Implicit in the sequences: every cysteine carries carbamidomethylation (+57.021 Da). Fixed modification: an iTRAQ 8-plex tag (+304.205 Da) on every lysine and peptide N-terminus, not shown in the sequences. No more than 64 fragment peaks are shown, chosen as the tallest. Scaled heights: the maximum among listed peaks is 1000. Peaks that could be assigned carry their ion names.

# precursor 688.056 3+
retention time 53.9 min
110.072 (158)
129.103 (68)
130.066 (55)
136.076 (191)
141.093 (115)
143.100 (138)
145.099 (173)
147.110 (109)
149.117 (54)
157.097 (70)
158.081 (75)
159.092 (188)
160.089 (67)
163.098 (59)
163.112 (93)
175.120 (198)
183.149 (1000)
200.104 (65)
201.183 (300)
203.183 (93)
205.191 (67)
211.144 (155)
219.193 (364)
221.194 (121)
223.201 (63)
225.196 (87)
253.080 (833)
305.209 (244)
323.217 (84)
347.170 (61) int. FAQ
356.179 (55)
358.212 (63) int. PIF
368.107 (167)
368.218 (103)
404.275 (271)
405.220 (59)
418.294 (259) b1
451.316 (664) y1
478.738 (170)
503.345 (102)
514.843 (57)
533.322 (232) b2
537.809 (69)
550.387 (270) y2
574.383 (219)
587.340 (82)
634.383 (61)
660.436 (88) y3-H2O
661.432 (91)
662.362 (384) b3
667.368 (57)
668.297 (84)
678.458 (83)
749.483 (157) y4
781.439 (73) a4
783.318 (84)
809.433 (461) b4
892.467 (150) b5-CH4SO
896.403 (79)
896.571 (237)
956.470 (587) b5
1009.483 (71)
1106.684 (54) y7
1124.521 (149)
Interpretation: LDEFM(ox)PIFAQVK
Estimated probability: 0.99
Formula: C82[13C]14H152N20[15N]2O25S
Calculated mass: 2061.1430 Da
Backbone bonds with an ion: 8 of 11
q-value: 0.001
Precursor neutral mass: 2061.146 Da
Order not shown by the fragments: P6-F8, A9-Q10

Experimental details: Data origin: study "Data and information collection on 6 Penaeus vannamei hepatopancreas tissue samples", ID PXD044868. The biological source of the sample is Penaeus vannamei. Conditions of this sample: material: hepatopancreas; treatment: white spot syndrome virus infection; time: 12 h post infection. Enzyme: trypsin. Instrument for these spectra: Q Exactive HF.